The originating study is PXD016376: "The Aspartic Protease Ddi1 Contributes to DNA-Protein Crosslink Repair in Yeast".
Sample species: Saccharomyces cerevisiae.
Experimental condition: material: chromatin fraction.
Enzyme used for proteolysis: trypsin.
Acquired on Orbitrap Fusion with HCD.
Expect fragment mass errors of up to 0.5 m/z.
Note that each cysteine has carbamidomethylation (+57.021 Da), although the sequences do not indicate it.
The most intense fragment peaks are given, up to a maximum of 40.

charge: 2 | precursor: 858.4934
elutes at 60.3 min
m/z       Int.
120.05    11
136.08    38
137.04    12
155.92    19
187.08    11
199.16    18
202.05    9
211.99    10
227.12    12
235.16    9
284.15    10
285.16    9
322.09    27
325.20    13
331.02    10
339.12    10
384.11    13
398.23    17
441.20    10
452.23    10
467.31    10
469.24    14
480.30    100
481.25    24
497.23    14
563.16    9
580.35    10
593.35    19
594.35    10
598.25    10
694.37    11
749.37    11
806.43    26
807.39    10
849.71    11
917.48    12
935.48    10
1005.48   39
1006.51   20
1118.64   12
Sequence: LLGNVTIAQGGVLPNIH
Match probability: 99%
PTMs: none; Monoisotopic mass: 1714.9730 Da; Mass error: -0.4 ppm; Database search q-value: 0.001; Precursor neutral mass: 1714.972 Da; Specificity: one end was not made by the enzyme; Residues whose order the peaks leave open: A8-Q9, G11-V12, P14-I16
Peak annotations:
y1	155.92
a2	199.16
b2	227.12
b3	284.15
b4	398.23
a5	469.24
y4	480.30
y4 13C	481.25
b5	497.23
b6-H2O	580.35
y5	593.35
y5 13C	594.35
b6	598.25
b7-NH3	694.37
y7	749.37
y8	806.43
y8 13C	807.39
parent-H2O²⁺	849.71
y9-NH3	917.48
y10	1005.48
y11	1118.64